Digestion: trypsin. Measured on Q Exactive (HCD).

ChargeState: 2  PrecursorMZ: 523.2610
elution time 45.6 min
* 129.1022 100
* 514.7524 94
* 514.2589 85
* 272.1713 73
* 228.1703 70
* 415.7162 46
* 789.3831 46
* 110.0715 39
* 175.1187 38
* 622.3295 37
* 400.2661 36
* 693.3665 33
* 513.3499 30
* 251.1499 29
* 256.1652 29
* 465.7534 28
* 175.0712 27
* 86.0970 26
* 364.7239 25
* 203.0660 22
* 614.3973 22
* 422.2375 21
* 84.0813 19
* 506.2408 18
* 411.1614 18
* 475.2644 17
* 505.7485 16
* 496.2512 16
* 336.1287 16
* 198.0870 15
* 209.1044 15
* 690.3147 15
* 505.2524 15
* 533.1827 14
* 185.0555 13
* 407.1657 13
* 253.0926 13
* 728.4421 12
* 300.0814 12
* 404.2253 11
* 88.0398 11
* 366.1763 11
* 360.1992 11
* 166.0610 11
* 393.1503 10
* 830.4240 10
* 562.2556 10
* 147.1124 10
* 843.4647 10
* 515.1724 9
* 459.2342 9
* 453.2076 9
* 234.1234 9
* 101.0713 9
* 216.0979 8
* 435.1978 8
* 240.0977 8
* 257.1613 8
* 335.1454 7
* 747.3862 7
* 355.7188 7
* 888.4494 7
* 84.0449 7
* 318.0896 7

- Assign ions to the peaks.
  84.0449 Q-NH3 immonium
101.0713 a1
110.0715 H immonium
175.1187 y1
198.0870 b2-H2O
216.0979 b2
335.1454 b3-H2O
336.1287 b3-NH3
404.2253 y4
407.1657 b4-NH3
415.7162 y8^2
459.2342 y9^2
475.2644 y5
514.2589 precursor-H2O^2
514.7524 precursor-NH3^2
622.3295 y6
693.3665 y7
830.4240 y8

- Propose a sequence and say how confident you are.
  - QSHAFAAASR, probability 0.99

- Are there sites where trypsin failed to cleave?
  Zero.

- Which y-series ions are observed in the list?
  y1, y4, y5, y6, y7, y8 and y9.

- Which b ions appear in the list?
  b2.

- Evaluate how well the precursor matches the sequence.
  m/z (calc) = 523.2623; error = -2.5 ppm.